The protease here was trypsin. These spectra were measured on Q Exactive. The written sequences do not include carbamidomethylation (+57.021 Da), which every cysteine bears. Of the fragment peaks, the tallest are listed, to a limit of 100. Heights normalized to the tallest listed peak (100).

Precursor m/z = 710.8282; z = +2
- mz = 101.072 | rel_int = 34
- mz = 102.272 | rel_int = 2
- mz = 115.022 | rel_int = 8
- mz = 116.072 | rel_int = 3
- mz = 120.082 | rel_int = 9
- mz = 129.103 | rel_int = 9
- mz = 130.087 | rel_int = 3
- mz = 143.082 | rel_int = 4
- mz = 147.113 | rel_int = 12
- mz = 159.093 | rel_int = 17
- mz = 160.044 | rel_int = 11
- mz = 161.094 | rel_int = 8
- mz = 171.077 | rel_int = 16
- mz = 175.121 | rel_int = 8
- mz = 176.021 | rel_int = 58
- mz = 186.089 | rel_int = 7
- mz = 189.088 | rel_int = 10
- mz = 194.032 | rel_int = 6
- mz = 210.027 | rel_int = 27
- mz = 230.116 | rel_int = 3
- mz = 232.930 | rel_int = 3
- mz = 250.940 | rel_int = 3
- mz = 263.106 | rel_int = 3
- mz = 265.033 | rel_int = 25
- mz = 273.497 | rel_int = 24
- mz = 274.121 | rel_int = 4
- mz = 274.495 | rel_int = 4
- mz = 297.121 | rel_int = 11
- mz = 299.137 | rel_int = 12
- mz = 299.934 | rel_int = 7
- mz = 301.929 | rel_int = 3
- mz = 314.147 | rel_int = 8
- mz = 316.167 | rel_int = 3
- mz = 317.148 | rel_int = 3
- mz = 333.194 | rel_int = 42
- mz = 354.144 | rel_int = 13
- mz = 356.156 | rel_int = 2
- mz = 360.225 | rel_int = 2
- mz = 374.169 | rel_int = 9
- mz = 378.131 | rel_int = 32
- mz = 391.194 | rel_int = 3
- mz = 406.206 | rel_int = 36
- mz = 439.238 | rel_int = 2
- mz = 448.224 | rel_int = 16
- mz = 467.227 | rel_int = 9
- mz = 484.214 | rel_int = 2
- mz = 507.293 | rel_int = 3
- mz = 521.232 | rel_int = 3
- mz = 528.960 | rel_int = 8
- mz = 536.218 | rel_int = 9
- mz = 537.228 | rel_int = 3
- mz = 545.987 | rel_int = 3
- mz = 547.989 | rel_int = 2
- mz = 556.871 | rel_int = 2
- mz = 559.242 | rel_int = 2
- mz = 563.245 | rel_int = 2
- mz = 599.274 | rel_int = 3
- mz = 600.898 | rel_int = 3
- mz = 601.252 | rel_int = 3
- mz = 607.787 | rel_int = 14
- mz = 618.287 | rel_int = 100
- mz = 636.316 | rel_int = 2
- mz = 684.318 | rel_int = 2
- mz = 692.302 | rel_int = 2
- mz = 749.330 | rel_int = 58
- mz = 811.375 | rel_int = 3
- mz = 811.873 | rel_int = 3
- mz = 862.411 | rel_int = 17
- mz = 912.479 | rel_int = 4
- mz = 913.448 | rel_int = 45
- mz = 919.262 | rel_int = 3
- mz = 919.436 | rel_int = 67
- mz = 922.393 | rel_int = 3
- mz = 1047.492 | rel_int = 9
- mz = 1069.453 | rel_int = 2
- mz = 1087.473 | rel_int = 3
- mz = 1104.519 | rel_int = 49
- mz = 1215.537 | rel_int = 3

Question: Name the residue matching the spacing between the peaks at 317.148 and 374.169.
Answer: Subtraction gives 57.021, which matches the residue mass of glycine (G) (57.021).

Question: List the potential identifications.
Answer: STQGQGLMPDGSSR
P(correct): 0.99

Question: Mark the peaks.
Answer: 618.287 = y6+ | 919.436 = y9+ | 749.330 = y7+ | 1104.519 = y11+ | 406.206 = y4+ | 101.072 = immonium Q | 862.411 = y8+ | 171.077 = b2-H2O+ | 607.787 = y12-H2O++ | 299.137 = b3-H2O+ | 189.088 = b2+ | 1047.492 = y10+ | 374.169 = b4+ | 314.147 = internal-QGQ | 175.121 = y1+ | 161.094 = a2+ | 186.089 = internal-QG | 230.116 = internal-TQ | 1215.537 = y12-NH3+ | 521.232 = y5+ | 1087.473 = y11-NH3+ | 601.252 = y6-NH3+ | 317.148 = b3+ | 356.156 = b4-H2O+ | 559.242 = b6+ | 484.214 = b5-H2O+